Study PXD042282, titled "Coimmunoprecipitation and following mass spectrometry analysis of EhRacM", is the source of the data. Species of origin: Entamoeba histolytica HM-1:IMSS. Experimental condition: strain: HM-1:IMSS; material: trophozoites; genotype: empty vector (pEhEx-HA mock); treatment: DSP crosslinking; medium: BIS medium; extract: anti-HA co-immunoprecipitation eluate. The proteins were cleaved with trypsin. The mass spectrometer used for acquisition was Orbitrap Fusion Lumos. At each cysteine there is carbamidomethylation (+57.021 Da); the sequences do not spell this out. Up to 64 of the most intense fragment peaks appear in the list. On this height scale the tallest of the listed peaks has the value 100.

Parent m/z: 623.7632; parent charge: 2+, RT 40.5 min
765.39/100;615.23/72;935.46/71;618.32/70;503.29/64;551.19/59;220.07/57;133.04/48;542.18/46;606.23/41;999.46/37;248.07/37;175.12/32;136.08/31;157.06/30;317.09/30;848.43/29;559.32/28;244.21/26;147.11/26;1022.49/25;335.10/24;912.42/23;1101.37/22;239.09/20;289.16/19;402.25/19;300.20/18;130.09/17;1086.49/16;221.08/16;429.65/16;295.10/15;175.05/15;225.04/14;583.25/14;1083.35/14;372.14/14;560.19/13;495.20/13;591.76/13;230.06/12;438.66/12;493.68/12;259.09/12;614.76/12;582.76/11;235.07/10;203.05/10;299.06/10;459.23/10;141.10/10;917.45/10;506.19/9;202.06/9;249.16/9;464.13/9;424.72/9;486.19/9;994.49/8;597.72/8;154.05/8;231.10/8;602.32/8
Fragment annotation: y6 = 765.39 | y8-CH4SO = 935.46 | y5 = 618.32 | y4 = 503.29 | a2 = 220.07 | a1 = 133.04 | y8 = 999.46 | b2 = 248.07 | y1 = 175.12 | b3-H2O = 317.09 | y7-CH4SO = 848.43 | y9-CH4SO = 1022.49 | b3 = 335.10 | y7 = 912.42 | y2 = 289.16 | y3 = 402.25 | y9 = 1086.49 | parent-CH4SO^2 = 591.76 | b2-H2O = 230.06 | parent-H2O^2 = 614.76 | internal SM(ox) = 235.07 | b4-H2O = 464.13
Candidates, best first:
1. CSSM(ox)FDTLNR | secure
Chemical formula: C49H79N15O19S2
Calculated monoisotopic mass: 1245.5118 Da
Share of listed intensity explained: 50%
Bonds covered: 9 of 9
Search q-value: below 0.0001
Neutral mass: 1245.512 Da